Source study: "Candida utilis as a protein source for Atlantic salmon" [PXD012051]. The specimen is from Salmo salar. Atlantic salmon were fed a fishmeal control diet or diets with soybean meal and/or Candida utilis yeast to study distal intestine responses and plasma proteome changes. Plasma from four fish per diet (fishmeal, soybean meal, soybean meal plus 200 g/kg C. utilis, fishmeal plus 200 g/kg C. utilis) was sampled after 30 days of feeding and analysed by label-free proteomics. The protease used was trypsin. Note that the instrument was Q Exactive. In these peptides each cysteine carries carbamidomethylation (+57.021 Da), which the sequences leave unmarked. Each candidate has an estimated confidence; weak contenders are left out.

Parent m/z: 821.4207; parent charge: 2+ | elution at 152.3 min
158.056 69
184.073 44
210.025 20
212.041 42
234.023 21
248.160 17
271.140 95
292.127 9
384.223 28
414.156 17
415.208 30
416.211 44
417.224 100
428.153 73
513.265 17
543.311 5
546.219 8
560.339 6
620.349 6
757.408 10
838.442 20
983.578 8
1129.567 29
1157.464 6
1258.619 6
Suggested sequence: [Carbamyl]-NLLEYQFMQALTK
Probability: 90%
Order taken from the database: Y5-Q6, F7-M8, Q9-L11, T12-K13
Peak assignments: y2 248.160 | y5 560.339 | y7 838.442 | y9 1129.567 | y10 1258.619 | b1 158.056 | b2 271.140 | b3 384.223 | b4 513.265 | y5-NH3 543.311 | YQ internal 292.127